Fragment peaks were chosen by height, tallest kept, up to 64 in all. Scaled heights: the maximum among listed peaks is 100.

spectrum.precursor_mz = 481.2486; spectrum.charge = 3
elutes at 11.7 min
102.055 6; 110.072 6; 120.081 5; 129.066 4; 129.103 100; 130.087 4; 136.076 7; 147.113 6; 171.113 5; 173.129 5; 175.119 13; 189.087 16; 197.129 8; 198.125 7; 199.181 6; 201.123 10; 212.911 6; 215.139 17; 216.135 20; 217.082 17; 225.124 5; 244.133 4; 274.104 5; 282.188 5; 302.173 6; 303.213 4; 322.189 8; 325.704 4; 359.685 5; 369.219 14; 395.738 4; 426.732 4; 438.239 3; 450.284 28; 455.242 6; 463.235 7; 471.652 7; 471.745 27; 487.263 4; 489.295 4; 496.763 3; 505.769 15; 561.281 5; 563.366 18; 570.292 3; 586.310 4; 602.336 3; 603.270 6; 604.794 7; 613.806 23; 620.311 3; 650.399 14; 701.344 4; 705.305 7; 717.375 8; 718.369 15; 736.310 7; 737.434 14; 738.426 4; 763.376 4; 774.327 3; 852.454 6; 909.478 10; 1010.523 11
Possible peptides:
* SKSETGDSSIFRK, confident, 99%
Modified residues: none
Calculated mass: 1440.7209 Da
Mass error: +2.1 ppm
Explained intensity: 58%
Bond coverage: 11 of 12
Protein's organism: Homo sapiens
Order not fixed by the main ion series: S1-K2
Labelled peaks:
immonium E 102.055
immonium F 120.081
y1-H2O 129.103
y1-NH3 130.087
y1 147.113
b2-H2O 198.125
b2 216.135
int. TGD 274.104
y4 2+ 282.188
y2 303.213
y5 2+ 325.704
y6 2+ 369.219
y7 2+ 426.732
y3 450.284
y8 2+ 455.242
y9-H2O 2+ 496.763
y9 2+ 505.769
y10-H2O 2+ 561.281
y4 563.366
y10 2+ 570.292
y11-H2O 2+ 604.794
y11 2+ 613.806
y5 650.399
b7 705.305
y6 737.434
b8-H2O 774.327
y7 852.454
y8 909.478
y9 1010.523

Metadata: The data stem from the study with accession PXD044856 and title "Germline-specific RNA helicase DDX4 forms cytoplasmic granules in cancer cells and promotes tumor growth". The sample under study is from Homo sapiens. Recorded for this sample: treatment: anti-DDX4 immunoprecipitation; extract: immunoprecipitate. The peptides result from digestion with trypsin. Instrument = LTQ Orbitrap Elite; fragmentation = HCD.